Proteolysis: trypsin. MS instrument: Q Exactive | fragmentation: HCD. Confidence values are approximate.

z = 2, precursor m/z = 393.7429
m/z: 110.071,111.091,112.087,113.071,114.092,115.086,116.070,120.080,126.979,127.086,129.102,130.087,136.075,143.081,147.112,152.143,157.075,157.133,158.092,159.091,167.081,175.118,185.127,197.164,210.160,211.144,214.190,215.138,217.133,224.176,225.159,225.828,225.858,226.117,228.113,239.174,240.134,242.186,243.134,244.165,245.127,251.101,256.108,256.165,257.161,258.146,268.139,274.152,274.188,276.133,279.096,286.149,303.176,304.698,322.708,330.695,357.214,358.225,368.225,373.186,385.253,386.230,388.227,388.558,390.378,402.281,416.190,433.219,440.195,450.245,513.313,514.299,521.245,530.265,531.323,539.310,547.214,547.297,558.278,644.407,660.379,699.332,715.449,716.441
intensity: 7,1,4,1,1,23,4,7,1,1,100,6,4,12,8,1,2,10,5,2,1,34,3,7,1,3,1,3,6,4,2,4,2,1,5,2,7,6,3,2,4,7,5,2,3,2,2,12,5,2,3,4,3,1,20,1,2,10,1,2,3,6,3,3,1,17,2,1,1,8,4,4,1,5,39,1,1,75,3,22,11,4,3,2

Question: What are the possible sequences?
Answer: AAIEKVR
ID confidence: very strong

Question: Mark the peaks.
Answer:
  112.087 R-NH3 immonium
  115.086 a2
  143.081 b2
  158.092 y1-NH3
  175.118 y1
  256.165 b3
  257.161 y2-NH3
  274.188 y2
  322.708 y5++
  357.214 int(EKV)
  358.225 y6++
  385.253 y3-NH3
  402.281 y3
  513.313 y4-H2O
  514.299 y4-NH3
  531.323 y4
  644.407 y5
  715.449 y6